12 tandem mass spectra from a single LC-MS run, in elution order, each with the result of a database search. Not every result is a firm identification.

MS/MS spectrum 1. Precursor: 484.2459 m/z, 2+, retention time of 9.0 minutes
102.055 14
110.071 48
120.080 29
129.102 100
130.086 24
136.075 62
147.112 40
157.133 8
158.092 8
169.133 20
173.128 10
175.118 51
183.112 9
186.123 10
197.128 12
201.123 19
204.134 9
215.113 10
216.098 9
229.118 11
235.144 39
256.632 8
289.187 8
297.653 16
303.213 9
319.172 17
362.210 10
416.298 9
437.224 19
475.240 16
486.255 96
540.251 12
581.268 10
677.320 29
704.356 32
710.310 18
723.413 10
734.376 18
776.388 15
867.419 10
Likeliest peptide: none found

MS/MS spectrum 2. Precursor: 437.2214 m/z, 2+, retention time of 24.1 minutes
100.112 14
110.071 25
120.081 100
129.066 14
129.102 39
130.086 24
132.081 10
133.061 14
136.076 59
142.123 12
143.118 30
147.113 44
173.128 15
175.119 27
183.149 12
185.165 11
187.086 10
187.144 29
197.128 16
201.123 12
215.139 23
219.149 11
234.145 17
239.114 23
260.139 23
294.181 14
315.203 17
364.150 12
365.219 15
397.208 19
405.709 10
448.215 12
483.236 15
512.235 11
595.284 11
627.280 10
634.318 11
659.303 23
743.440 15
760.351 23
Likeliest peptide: ITFDYSK
Chance of being right: 0.95
Mods: none
Error: +0.3 ppm
Bond coverage: 6 of 6
Assignments:
imm(F) 120.081
y1-H2O 129.102
y1-NH3 130.086
imm(Y) 136.076
y1 147.113
a2 187.144
b2-H2O 197.128
b2 215.139
y2 234.145
int(TFD) 364.150
y3 397.208
y4 512.235
y5 659.303
y6 760.351

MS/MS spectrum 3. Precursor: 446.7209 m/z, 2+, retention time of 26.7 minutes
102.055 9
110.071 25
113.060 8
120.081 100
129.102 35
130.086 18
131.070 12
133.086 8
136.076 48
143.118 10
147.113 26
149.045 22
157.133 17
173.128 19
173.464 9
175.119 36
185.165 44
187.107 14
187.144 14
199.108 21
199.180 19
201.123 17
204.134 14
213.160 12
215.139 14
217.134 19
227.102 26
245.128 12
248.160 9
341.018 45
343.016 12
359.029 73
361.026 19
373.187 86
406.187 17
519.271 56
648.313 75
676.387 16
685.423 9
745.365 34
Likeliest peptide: FPELC(cam)AR
Chance of being right: 0.85
Mods: carbamidomethylation on C5
Error: -0.0 ppm
Bond coverage: 5 of 6
Assignments:
imm(E) 102.055
imm(F) 120.081
y1 175.119
int(PE-CO) 199.108
a2 217.134
int(PE) 227.102
b2 245.128
y6++ 373.187
y3 406.187
y4 519.271
y5 648.313
y6 745.365

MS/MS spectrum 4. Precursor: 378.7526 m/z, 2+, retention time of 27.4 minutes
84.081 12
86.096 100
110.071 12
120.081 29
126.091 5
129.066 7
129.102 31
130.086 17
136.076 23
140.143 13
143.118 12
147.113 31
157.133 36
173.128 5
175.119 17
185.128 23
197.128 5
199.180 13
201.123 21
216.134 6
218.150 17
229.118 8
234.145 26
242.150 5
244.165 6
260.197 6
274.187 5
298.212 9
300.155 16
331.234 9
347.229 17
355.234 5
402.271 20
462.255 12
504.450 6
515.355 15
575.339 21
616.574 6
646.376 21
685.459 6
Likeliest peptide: AGLIALAK
Chance of being right: 0.95
Mods: none
Error: +0.2 ppm
Bond coverage: 7 of 7
Assignments:
imm(K-NH3) 84.081
imm(L/I) 86.096
b2 129.066
y1-H2O 129.102
y1-NH3 130.086
y1 147.113
y2-NH3 201.123
y2 218.150
b3 242.150
int(LIA) 298.212
y3 331.234
b4 355.234
y4 402.271
y5 515.355
y7 685.459

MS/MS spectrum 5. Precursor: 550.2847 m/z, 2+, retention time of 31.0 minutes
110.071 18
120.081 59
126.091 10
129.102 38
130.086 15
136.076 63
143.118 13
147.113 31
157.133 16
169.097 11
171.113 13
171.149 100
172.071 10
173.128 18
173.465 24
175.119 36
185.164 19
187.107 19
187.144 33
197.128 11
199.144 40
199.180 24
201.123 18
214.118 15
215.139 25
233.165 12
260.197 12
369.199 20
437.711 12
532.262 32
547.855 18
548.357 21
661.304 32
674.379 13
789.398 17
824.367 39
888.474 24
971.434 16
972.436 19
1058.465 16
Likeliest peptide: none found

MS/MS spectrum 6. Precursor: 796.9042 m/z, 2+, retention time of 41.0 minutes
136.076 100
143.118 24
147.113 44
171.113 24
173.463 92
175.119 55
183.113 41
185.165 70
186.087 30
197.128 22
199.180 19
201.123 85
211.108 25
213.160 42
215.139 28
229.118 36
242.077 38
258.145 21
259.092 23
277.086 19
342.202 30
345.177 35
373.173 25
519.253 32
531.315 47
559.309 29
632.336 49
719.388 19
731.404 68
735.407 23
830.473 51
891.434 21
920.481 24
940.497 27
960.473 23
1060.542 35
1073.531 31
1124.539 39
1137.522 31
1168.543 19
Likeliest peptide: unassigned

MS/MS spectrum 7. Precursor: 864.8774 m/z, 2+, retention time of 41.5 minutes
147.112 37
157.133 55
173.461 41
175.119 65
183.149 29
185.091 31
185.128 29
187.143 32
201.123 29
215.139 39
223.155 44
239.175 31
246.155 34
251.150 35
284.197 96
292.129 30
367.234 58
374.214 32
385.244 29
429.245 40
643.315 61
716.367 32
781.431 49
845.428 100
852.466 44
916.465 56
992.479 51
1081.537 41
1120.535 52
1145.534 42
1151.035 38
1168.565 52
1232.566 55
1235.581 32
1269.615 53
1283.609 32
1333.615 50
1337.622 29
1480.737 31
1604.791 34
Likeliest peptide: EGDGSYQEFLNNEAR
Chance of being right: 0.90
Mods: none
Error: +0.9 ppm
Bond coverage: 6 of 14
Assignments:
y1 175.119
y2 246.155
y6 716.367
y7-H2O 845.428
y8 992.479
y9 1120.535
y10 1283.609

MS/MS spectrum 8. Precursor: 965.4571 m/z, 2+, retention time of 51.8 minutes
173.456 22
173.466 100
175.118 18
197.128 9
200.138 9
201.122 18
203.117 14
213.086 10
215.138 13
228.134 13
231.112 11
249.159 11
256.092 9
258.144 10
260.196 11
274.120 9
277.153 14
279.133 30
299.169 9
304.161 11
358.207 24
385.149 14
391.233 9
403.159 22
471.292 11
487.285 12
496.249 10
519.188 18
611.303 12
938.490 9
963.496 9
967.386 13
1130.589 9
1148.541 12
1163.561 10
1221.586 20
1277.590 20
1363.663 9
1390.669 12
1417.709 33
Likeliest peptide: unknown

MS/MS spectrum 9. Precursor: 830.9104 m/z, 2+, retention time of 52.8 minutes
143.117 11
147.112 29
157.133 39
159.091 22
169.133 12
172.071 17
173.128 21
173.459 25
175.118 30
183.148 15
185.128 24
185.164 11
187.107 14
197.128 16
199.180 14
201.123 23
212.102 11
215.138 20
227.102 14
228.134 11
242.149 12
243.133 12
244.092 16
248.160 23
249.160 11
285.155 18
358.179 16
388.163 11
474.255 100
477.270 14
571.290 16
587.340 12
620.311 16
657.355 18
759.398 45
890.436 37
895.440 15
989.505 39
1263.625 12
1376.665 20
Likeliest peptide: no peptide assigned

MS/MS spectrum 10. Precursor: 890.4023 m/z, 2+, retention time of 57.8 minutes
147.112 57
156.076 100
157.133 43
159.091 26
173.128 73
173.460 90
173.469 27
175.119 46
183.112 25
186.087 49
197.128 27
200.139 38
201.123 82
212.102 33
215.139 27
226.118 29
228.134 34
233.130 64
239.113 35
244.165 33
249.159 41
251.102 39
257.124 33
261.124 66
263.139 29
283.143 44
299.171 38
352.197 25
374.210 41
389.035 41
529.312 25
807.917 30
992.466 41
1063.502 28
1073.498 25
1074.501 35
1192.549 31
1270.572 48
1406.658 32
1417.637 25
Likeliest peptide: no peptide assigned

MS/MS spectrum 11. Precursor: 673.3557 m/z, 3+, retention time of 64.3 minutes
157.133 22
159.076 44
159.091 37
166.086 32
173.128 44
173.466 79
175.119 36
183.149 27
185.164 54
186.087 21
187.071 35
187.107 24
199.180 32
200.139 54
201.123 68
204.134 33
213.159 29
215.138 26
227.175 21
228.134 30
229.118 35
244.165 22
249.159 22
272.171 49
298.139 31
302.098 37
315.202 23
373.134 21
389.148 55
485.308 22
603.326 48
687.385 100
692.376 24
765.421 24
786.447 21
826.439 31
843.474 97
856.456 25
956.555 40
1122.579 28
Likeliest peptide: unassigned

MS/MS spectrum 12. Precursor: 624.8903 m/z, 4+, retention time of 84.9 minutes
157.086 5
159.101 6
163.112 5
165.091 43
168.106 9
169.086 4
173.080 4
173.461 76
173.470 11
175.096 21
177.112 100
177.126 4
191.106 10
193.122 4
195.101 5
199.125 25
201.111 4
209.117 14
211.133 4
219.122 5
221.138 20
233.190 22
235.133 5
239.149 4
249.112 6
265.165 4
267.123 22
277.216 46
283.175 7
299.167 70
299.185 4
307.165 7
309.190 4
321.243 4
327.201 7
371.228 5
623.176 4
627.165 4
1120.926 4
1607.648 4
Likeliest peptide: no reliable match

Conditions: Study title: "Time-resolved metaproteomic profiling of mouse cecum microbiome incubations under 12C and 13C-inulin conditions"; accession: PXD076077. Protein digestion was performed with trypsin. Spectra were acquired by HCD fragmentation; the instrument was Orbitrap Fusion.